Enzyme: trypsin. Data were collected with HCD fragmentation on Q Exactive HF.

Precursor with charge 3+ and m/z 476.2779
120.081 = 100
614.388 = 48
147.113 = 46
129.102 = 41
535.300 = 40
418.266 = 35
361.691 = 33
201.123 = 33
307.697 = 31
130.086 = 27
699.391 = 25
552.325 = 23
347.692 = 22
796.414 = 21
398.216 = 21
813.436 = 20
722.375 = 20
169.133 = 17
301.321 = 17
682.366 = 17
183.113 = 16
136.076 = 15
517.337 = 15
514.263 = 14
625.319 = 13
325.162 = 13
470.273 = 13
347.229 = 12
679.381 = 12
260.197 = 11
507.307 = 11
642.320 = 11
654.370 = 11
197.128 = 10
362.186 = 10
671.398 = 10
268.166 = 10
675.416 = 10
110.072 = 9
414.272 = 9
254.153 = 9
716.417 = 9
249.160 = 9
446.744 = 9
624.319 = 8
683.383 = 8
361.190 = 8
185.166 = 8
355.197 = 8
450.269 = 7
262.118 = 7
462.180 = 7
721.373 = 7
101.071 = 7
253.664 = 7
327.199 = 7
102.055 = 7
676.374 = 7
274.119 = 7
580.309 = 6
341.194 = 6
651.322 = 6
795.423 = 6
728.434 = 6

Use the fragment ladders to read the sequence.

Precursor: m/z 476.2779; charge: 3+; neutral mass: 1425.812 Da.

y series, reading in from the C-terminus, initial value water plus a proton (19.018):
y1 147.113: +128.095 = K
y2 260.197: +113.084 = L/I
y3 347.229: +87.032 = S
y4 418.266: +71.037 = A
y5 517.337: +99.071 = V
y6 614.388: +97.051 = P
y7 728.434: +114.046 = N
MH+ minus the last y ion: 698.39 = a gap (residues unknown)

Reading the b ions from the N-terminus, with a proton (1.007) as the start:
b? 552.325: +551.318 = a gap (residues unknown)
b? 699.391: +147.066 = F
b? 813.436: +114.045 = N

The steps fix <gap 551.318>FNPVASLK, where a mass stands for residues that they leave open. Leu and Ile weigh the same, so both are written L.

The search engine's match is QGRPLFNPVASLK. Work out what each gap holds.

QGRPL weighs 551.318, for the gap of 551.318.
The peptide's calculated mass is 1425.809 Da.

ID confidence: near certain
Fragment annotation:
m/z 101.07: a1+
m/z 120.08: immonium F
m/z 129.10: y1-H2O+
m/z 130.09: y1-NH3+
m/z 147.11: y1+
m/z 169.13: internal PV-CO
m/z 197.13: internal PV
m/z 201.12: y4-NH3++
m/z 260.20: y2+
m/z 262.12: internal FN
m/z 268.17: internal PVA
m/z 307.70: y6++
m/z 325.16: b3-NH3+
m/z 341.19: b6-H2O++
m/z 347.23: y3+
m/z 355.20: internal PVAS
m/z 398.22: b7-H2O++
m/z 418.27: y4+
m/z 446.74: b8-H2O++
m/z 470.27: p-H2O+++
m/z 517.34: y5+
m/z 535.30: b5-NH3+
m/z 552.33: b5+
m/z 614.39: y6+
m/z 671.40: a6+
m/z 682.37: b6-NH3+
m/z 699.39: b6+
m/z 728.43: y7+
m/z 795.42: b7-H2O+
m/z 796.41: b7-NH3+
m/z 813.44: b7+